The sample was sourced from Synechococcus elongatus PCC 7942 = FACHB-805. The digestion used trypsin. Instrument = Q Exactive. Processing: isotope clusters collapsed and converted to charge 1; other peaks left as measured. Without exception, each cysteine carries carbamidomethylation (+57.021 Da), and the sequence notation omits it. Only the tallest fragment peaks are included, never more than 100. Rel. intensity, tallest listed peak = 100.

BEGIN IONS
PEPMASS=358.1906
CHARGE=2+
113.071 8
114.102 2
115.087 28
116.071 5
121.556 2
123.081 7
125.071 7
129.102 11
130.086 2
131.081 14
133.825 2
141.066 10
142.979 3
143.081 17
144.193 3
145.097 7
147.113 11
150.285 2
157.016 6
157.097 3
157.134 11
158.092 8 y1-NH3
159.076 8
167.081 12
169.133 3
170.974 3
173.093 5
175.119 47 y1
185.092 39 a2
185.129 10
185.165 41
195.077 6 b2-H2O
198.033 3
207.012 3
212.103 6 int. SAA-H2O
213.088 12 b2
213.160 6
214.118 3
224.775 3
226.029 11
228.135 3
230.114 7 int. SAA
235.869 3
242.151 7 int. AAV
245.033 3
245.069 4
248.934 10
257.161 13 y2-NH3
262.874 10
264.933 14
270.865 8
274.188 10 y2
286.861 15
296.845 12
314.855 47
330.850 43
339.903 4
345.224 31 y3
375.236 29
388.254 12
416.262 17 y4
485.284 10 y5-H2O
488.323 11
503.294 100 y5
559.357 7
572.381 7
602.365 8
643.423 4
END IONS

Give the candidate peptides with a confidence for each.
DPSAAVR
Conf.: high

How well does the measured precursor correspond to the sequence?
The calculated m/z comes out at 358.1903, for an error of +0.8 ppm.